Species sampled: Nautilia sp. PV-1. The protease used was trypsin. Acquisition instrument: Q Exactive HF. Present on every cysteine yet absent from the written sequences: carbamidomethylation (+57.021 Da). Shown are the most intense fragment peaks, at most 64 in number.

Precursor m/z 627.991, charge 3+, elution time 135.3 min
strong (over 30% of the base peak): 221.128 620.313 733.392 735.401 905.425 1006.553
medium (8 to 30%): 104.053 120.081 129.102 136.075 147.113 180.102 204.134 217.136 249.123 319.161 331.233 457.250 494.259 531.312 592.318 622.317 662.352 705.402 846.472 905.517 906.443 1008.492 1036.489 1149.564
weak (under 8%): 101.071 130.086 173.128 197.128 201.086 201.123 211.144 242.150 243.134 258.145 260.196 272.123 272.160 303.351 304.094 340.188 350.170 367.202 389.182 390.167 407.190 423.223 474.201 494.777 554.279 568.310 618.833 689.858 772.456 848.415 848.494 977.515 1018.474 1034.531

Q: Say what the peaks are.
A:
ion	m/z
y1	147.113
y2	260.196
y3	331.233
y5	531.312
y6	662.352
y8	846.472
y9	977.515
y10	1034.531
b5	457.250
b6	620.313
b7	733.392
b7 2+	367.202
b8	848.415
b10	1036.489
b11	1149.564
y1-H2O	129.102
y1-NH3	130.086
b10-H2O	1018.474
a6	592.318
a7	705.402
a10	1008.492
p-NH3 3+	622.317
AEA internal	272.123
N(deam)GM internal	304.094
SVY internal	350.170
GSVY internal	407.190
imm(M)	104.053
imm(Y)	136.075

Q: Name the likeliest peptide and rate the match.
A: RGGSVYLN(deam)GMIAMAEALK [98%]